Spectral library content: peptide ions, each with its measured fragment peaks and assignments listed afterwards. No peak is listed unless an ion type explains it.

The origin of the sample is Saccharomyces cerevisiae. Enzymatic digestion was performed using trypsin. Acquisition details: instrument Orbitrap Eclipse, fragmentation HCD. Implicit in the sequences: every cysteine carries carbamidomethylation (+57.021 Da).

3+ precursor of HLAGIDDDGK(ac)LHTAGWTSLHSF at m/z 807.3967
223.156: 859 a2
225.099: 105 internal-HS
251.151: 999 b2
253.119: 58 y2
304.178: 208 b3-18
322.189: 102 b3
372.168: 138 y3-18
390.179: 378 y3
492.294: 86 b5
590.296: 56 y5
657.827: 72 b12(2+)
691.344: 63 y6
708.351: 68 b13(2+)
743.870: 64 b14(2+)
772.381: 88 b15(2+)
801.727: 95 parent-17(3+)
837.380: 69 b8
865.419: 62 b16(2+)
907.438: 102 y16(2+)
934.444: 96 y8
950.457: 160 b18-18(2+)
959.460: 175 b18(2+)
1005.482: 102 y9
1006.996: 128 b19-18(2+)
1016.003: 101 b19(2+)
1049.998: 69 y19(2+)
1050.500: 103 y19(2+) iso1
1064.504: 218 b10
1076.510: 81 y20-18(2+)
1077.013: 131 y20-17(2+)
1085.516: 203 y20(2+)
1086.017: 313 y20(2+) iso1
1106.529: 168 y10
1133.553: 64 y21-17(2+)
1177.589: 155 b11
1225.579: 60 y11-18
1243.590: 152 y11
1356.676: 65 y12
Estimated confidence: 99%